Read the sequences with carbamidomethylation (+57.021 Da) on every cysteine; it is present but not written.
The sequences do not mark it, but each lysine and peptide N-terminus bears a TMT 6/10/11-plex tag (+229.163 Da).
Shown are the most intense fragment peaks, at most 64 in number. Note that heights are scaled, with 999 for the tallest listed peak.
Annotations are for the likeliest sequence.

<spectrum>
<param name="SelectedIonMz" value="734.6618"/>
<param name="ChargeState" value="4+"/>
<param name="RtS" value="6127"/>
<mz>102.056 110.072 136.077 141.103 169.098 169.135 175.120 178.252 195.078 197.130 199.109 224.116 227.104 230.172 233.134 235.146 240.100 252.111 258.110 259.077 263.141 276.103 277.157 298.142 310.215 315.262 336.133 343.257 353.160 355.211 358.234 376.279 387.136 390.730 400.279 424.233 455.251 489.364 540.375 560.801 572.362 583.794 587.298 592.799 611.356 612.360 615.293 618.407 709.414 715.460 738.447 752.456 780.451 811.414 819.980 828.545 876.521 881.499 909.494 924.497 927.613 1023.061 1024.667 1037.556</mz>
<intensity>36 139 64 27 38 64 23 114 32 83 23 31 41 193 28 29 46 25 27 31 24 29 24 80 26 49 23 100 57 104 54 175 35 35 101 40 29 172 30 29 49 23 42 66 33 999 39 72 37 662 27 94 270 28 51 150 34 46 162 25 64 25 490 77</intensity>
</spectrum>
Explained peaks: 376.279 [y1] | 489.364 [y2] | 618.407 [y3] | 715.460 [y4] | 358.234 [y4(2+)] | 828.545 [y5] | 927.613 [y6] | 1024.667 [y7] | 738.447 [y11(2+)] | 819.980 [y12(2+)] | 876.521 [y13(2+)] | 343.257 [b1] | 400.279 [b2] | 612.360 [b4] | 709.414 [b5] | 780.451 [b6] | 909.494 [b7] | 1037.556 [b8] | 572.362 [y8-H2O(2+)] | 315.262 [a1] | 752.456 [a6] | 881.499 [a7] | 141.103 [int(PA-CO)] | 169.098 [int(PA)] | 169.135 [int(PV-CO)] | 197.130 [int(PV)] | 199.109 [int(PE-CO)] | 224.116 [int(NH-CO)] | 227.104 [int(PE)] | 235.146 [int(YV-CO)] | 240.100 [int(EQ-H2O)] | 252.111 [int(NH)] | 258.110 [int(EQ)] | 263.141 [int(YV)] | 276.103 [int(QM(+15.99))] | 277.157 [int(LY)] | 298.142 [int(PAE)] | 310.215 [int(PVL)] | 353.160 [int(TNH)] | 102.056 [Imm-E] | 110.072 [Imm-H] | 136.077 [Imm-Y] | 230.172 [tag ion]
Candidates, best first:
#1 IGPDPAEQM(+15.99)LYVTNHPVLPELK	0.99
Modifications: oxidation on M9
Molecular formula: C128[13C]8H217N29[15N]2O38S
Theoretical neutral mass: 2934.5931 Da
Share of listed intensity explained: 86%
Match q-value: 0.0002
Neutral mass: 2934.618 Da
Stretches of unproven order: P3-D4, V12-H15

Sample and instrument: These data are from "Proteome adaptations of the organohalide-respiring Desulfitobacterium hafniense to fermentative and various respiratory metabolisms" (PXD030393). In terms of species, the sample is from Desulfitobacterium hafniense DCB-2. Recorded for this sample: strain: DCB-2; material: cells; extract: OFF-Gel peptide fraction; fraction: 02. The digest was prepared with trypsin. MS/MS on Orbitrap Fusion Lumos, fragmentation by HCD.